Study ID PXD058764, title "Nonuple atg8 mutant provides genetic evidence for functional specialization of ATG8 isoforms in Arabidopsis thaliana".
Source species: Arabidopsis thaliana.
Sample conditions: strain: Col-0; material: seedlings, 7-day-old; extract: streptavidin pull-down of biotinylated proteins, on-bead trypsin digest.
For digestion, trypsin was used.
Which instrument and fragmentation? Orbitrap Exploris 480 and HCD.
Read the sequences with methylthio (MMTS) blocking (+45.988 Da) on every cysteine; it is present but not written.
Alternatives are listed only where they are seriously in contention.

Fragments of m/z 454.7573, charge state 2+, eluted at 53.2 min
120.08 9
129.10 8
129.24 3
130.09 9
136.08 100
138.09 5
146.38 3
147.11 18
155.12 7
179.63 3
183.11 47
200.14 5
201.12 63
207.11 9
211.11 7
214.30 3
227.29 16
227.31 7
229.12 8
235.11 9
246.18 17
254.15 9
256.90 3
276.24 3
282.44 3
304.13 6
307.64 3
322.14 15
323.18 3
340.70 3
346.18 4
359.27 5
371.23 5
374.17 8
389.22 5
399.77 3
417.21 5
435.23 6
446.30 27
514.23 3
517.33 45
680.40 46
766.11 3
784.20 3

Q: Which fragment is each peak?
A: 129.10 -> y1-H2O; 130.09 -> y1-NH3; 136.08 -> Y immonium; 147.11 -> y1; 201.12 -> a2; 207.11 -> int YA-CO; 211.11 -> b2-H2O; 229.12 -> b2; 235.11 -> int YA; 246.18 -> y2; 304.13 -> int YAS-H2O; 322.14 -> int YAS; 340.70 -> y6^2; 359.27 -> y3; 371.23 -> int ASLV; 374.17 -> b3-H2O; 435.23 -> int YASL; 446.30 -> y4; 517.33 -> y5; 680.40 -> y6

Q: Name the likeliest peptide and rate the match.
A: EVYASLVK (0.99)

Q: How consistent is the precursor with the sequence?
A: m/z calculated: 454.7580. Resulting error: -1.6 ppm.